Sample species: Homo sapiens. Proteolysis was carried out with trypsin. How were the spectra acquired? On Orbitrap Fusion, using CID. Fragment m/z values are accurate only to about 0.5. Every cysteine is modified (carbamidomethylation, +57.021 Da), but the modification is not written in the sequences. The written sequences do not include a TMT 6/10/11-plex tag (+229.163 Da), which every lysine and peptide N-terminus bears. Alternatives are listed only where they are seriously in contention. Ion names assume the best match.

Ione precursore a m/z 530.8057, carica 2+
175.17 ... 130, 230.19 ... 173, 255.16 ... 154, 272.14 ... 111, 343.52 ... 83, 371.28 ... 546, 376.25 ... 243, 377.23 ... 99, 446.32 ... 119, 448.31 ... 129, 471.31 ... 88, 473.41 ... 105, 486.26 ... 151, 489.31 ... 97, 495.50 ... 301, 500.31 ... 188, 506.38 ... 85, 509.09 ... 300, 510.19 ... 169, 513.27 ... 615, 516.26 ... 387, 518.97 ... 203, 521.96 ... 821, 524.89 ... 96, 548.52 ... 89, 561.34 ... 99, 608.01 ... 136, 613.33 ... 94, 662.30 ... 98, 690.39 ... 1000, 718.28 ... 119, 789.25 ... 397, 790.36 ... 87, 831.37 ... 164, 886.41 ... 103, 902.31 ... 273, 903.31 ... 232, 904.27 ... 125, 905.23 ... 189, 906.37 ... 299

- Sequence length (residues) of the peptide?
  7 amino acid residues.

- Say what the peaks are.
  175.17  y1 +R
272.14  y2 +P
371.28  y3 +V
500.31  y4 +E
613.33  y5 +L
448.31  b2 +SM
561.34  b3 +L
690.39  b4 +E
886.41  b6 +VP
255.16  y2-NH3
521.96  parent-H2O^2+

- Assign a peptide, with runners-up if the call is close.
  SMLEVPR - 0.99

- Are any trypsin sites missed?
  It has none.